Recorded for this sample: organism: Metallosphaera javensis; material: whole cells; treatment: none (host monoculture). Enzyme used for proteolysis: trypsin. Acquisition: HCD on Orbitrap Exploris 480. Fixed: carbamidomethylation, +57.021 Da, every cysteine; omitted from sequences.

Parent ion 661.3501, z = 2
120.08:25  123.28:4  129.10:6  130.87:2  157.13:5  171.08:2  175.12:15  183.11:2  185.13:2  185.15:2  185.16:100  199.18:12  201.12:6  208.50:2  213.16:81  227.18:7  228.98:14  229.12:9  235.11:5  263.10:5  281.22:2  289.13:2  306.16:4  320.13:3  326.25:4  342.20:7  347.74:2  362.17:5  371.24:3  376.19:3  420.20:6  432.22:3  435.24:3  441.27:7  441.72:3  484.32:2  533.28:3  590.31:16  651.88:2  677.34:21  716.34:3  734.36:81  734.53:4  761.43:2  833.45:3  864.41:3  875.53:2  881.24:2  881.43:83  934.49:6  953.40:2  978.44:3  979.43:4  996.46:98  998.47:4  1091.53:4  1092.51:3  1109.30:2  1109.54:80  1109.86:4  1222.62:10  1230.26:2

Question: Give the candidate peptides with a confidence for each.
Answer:
* IVLDFGSGINMR - secure, 99%

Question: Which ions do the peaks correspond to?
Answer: 175.12 is y1, 306.16 is y2, 420.20 is y3, 533.28 is y4, 590.31 is y5, 677.34 is y6, 734.36 is y7, 881.43 is y8, 996.46 is y9, 1109.54 is y10, 213.16 is b2, 326.25 is b3, 441.27 is b4, 289.13 is y2-17, 864.41 is y8-17, 432.22 is y8-18^2, 978.44 is y9-18, 979.43 is y9-17, 1091.53 is y10-18, 1092.51 is y10-17, 185.16 is a2, 201.12 is internal-LD-28, 229.12 is internal-LD, 235.11 is internal-DF-28, 263.10 is internal-DF, 320.13 is internal-DFG, 376.19 is internal-LDF, 120.08 is Imm-F

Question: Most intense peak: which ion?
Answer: Peak at m/z 185.16, assigned a2: the first 2 residues (IV), charge 1+, minus CO.